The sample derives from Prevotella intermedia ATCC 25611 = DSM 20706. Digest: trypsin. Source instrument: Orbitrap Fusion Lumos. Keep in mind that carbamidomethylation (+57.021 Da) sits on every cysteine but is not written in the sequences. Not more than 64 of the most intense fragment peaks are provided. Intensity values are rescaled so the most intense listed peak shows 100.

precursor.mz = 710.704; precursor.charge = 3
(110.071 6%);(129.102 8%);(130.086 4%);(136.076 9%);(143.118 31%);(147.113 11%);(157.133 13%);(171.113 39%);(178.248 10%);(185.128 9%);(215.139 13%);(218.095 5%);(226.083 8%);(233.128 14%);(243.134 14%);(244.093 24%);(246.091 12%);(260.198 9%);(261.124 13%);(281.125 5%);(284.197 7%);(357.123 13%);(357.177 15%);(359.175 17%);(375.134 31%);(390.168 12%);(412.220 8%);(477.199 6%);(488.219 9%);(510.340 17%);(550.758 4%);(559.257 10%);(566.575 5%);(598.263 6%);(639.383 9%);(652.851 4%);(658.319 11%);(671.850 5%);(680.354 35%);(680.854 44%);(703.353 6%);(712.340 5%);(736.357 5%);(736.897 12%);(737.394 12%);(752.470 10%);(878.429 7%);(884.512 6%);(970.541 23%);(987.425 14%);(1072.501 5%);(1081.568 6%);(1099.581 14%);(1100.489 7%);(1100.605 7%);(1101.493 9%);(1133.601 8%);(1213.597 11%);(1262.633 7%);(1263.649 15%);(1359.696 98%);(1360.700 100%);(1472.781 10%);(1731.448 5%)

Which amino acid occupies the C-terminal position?
Lysine (K).

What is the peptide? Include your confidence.
  VAIENMLPYESMLEHILK [0.99]

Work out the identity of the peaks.
147.11  y1 +K
260.20  y2 +L
510.34  y4 +HI
639.38  y5 +E
752.47  y6 +L
970.54  y8 +SM
1099.58  y9 +E
1262.63  y10 +Y
1359.70  y11 +P
680.35  y11^2+
1472.78  y12 +L
736.90  y12^2+
171.11  b2 +VA
284.20  b3 +I
658.32  b6 +ENM
129.10  y1-H2O
130.09  y1-NH3
1081.57  y9-H2O
143.12  a2
157.13  int AI-CO
185.13  int AI
215.14  int IE-CO
218.10  int NM-CO
226.08  int EN-H2O
233.13  int PY-CO
243.13  int IE
244.09  int EN
246.09  int NM
261.12  int PY
357.12  int ENM-H2O
357.18  int IEN
359.18  int NML
375.13  int ENM
390.17  int PYE
477.20  int PYES
488.22  int IENM
110.07  imm. H
136.08  imm. Y
680.85  y11^2+ isotope
737.39  y12^2+ isotope
1360.70  y11 isotope

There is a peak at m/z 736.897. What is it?
The signal at m/z 736.897 is annotated y12^2+: the last 12 residues (LPYESMLEHILK), charge 2+.

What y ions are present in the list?
y1, y2, y4, y5, y6, y8, y9, y10, y11 and y12.

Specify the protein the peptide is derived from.
ATP synthase gamma chain (atpG, A0A2D3NBW6), residues 37 to 54.

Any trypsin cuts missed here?
No site was missed.